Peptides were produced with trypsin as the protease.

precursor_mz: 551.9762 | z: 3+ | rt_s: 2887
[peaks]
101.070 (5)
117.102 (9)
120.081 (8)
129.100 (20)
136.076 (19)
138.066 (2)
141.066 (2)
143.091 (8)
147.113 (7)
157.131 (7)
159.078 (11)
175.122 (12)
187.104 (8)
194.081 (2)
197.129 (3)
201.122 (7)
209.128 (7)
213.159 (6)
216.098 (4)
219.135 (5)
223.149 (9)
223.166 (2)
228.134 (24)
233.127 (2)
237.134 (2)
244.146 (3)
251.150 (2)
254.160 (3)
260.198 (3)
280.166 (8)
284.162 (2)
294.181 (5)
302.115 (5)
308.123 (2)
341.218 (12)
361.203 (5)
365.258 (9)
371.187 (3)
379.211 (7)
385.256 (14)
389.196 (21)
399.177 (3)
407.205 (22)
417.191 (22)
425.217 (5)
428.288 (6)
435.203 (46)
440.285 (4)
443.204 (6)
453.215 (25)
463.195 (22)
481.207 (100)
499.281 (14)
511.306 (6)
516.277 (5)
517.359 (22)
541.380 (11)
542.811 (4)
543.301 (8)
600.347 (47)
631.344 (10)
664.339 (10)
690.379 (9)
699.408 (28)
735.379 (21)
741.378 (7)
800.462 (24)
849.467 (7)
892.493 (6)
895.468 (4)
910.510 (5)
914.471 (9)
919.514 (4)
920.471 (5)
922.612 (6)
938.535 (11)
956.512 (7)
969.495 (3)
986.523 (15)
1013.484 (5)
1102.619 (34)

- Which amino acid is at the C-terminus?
  It is arginine (R).

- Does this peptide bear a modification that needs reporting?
  None to report.

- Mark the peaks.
  101.07	immonium Q
228.13	b_2
341.22	b_3
385.26	y_3
440.29	b_4
600.35	y_5
699.41	y_6
741.38	b_7
800.46	y_7

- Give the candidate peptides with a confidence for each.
  VQIVADDLTVTNPLR (confidence 99%)

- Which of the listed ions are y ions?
  y3, y5, y6 and y7.

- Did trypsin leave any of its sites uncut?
  Zero.

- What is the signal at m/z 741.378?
  Peak at m/z 741.378, assigned b_7: the first 7 residues (VQIVADD), charge 1+.

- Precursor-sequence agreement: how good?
  The mass error is -1.8 ppm, as the calculated m/z is 551.9772.